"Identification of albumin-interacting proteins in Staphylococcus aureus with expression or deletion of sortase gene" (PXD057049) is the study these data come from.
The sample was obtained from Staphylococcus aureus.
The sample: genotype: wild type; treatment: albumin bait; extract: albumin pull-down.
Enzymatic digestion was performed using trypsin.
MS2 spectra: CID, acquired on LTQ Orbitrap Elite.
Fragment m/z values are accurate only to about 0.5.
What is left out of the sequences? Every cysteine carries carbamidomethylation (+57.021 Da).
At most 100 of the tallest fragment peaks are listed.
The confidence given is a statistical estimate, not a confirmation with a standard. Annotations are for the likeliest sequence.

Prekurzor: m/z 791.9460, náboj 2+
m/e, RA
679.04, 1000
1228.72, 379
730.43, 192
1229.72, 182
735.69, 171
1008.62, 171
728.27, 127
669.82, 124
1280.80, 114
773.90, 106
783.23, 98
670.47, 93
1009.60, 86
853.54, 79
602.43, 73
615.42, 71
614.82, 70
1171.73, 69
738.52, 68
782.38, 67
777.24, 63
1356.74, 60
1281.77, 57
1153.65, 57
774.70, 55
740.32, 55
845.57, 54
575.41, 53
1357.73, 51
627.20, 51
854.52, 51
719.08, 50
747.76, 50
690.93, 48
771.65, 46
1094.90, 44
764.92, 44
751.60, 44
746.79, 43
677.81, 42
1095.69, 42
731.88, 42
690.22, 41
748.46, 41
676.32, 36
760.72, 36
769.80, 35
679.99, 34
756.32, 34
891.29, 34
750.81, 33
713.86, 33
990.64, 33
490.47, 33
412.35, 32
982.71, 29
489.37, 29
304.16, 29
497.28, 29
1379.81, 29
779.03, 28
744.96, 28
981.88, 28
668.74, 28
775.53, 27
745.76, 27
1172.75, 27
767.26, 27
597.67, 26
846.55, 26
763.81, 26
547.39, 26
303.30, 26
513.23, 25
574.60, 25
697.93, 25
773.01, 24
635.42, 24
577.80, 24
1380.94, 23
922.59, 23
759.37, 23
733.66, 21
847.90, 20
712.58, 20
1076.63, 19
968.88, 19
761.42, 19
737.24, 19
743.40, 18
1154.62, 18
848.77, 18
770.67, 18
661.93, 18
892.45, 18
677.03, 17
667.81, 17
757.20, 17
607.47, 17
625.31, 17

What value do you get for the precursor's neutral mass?
Applying (m/z − 1.00728) × 2 yields 1581.877 Da.

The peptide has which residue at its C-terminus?
Lysine [K].

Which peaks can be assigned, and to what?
[(303.30, "y3+ +VGK"), (489.37, "y5+ +GE"), (602.43, "y6+ +I"), (730.43, "y7+ +K"), (845.57, "y8+ +D"), (1008.62, "y9+ +Y"), (1171.73, "y10+ +Y"), (1228.72, "y11+ +G"), (1356.74, "y12+ +K"), (679.04, "y12++"), (735.69, "y13++ +I"), (412.35, "b4+"), (575.41, "b5+ +Y"), (738.52, "b6+ +Y"), (853.54, "b7+ +D"), (1280.80, "b11+"), (1379.81, "b12+ +V"), (990.64, "y9-H2O+"), (1153.65, "y10-H2O+"), (547.39, "a5+"), (783.23, "p-H2O++"), (846.55, "y8+ isotope"), (854.52, "b7+ isotope"), (1009.60, "y9+ isotope"), (1172.75, "y10+ isotope"), (1229.72, "y11+ isotope"), (1281.77, "b11+ isotope"), (1357.73, "y12+ isotope"), (1380.94, "b12+ isotope")]

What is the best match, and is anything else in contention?
1) IIKGYYDKIGEVGK	confident

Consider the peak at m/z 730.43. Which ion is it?
m/z 730.43 is y7+: the last 7 residues (KIGEVGK), charge 1+.

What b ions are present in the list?
b4, b5, b6, b7, b11 and b12.

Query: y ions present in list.
y3, y5, y6, y7, y8, y9, y10, y11, y12 and y13.

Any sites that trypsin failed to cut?
missed=2; after K3 and K8.